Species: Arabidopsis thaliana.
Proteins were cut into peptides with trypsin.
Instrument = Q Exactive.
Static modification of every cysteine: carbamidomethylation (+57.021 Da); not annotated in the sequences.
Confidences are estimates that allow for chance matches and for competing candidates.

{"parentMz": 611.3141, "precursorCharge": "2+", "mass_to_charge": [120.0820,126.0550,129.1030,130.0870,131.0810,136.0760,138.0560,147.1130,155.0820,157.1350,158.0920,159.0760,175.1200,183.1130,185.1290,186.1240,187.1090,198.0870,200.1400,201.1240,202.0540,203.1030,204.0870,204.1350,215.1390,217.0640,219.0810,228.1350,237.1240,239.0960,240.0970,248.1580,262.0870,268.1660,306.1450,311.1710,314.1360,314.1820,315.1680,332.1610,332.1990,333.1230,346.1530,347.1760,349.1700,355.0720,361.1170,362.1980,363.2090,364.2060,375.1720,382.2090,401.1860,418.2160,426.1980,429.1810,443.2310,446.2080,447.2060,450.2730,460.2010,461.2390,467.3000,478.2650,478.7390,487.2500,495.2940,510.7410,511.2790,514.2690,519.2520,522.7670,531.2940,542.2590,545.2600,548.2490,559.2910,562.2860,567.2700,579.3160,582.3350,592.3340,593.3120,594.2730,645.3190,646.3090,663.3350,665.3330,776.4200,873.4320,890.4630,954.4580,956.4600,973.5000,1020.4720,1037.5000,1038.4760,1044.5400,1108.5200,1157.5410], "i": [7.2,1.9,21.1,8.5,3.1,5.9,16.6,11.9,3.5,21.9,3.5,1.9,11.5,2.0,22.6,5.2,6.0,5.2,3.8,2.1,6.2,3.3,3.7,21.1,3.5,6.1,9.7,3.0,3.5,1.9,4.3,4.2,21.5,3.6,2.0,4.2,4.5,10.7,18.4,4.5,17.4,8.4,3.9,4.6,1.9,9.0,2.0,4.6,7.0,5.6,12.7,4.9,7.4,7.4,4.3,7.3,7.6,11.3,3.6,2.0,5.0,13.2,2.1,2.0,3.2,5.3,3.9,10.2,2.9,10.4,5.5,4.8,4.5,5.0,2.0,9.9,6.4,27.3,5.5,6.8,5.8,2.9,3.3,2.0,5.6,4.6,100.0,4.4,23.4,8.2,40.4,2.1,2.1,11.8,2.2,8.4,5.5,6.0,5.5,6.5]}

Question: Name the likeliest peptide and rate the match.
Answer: LAM[Oxidation]NITTEQGK
Confidence in the match: 99%

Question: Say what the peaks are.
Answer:
147.11: y1+ +K
204.14: y2+ +G
332.20: y3+ +Q
461.24: y4+ +E
562.29: y5+ +T
663.34: y6+ +T
776.42: y7+ +I
890.46: y8+ +N
1037.50: y9+ +M[Oxidation]
519.25: y9++
1108.52: y10+ +A
185.13: b2+ +LA
332.16: b3+ +M[Oxidation]
446.21: b4+ +N
559.29: b5+ +I
129.10: y1-H2O+
130.09: y1-NH3+
186.12: y2-H2O+
187.11: y2-NH3+
314.18: y3-H2O+
315.17: y3-NH3+
443.23: y4-H2O+
545.26: y5-NH3+
645.32: y6-H2O+
646.31: y6-NH3+
873.43: y8-NH3+
973.50: y9-CH4SO+
1020.47: y9-NH3+
487.25: y9-CH4SO++
510.74: y9-NH3++
1044.54: y10-CH4SO+
268.17: b3-CH4SO+
382.21: b4-CH4SO+
429.18: b4-NH3+
495.29: b5-CH4SO+
542.26: b5-NH3+
157.14: a2+
418.22: a4+
531.29: a5+
579.32: precursor-CH4SO++
200.14: internal-NI-CO
203.10: internal-TT
215.14: internal-IT
219.08: internal-AM[Oxidation]
228.14: internal-NI
262.09: internal-M[Oxidation]N
333.12: internal-AM[Oxidation]N
375.17: internal-M[Oxidation]NI